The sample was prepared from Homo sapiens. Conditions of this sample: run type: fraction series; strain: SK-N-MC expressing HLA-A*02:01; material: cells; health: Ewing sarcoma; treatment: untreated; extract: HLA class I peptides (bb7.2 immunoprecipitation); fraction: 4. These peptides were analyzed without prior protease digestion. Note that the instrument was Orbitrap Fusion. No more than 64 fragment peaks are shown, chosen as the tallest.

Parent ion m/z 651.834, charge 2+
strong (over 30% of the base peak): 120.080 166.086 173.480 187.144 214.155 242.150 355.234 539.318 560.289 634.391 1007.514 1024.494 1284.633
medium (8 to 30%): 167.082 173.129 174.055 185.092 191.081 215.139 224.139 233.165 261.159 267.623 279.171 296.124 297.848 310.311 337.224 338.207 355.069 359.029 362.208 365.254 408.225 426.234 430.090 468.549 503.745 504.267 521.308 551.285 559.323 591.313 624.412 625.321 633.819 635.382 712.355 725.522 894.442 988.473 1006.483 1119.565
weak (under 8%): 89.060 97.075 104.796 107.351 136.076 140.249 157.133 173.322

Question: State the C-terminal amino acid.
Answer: It is phenylalanine (F).

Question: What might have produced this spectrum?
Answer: TLFGTASTGTSLF (secure, 99%)

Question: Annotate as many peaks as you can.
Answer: {"120.080": "immonium F", "166.086": "y1", "187.144": "a2", "215.139": "b2", "261.159": "y2-H2O", "279.171": "y2", "362.208": "b3", "591.313": "b6", "625.321": "y6", "712.355": "y7", "1006.483": "b11-H2O", "1024.494": "b11", "1119.565": "b12-H2O"}